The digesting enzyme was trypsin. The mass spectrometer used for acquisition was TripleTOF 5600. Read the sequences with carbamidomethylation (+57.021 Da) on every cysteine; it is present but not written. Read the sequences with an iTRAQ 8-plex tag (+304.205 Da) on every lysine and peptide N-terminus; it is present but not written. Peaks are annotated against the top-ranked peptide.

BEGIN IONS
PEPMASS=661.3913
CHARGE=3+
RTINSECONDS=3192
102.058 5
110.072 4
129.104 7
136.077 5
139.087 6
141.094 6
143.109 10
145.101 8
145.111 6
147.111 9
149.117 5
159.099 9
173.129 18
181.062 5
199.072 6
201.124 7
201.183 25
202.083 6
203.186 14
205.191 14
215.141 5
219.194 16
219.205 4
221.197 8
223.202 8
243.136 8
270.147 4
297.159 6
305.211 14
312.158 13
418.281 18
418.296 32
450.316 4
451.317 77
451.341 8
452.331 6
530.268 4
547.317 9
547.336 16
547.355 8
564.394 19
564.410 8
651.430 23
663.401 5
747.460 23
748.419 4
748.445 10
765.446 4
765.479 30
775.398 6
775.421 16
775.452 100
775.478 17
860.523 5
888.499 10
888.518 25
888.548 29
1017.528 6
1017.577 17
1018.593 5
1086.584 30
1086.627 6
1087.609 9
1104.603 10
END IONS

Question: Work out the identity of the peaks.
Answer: 451.317 [y1], 564.410 [y2], 651.430 [y3], 765.479 [y4], 418.296 [b1], 547.336 [b2], 775.452 [b4], 888.548 [b5], 1017.577 [b6], 1104.603 [b7], 747.460 [y4-H2O], 748.445 [y4-NH3], 1086.584 [b7-H2O], 173.129 [internal SI-CO], 201.124 [internal SI], 202.083 [internal NS], 215.141 [internal LE-CO], 243.136 [internal LE], 305.211 [cleaved tag]

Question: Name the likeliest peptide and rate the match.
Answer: LEDILESINSIK
Estimated confidence: 0.99
Could also be: none

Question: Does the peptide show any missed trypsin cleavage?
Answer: No, none.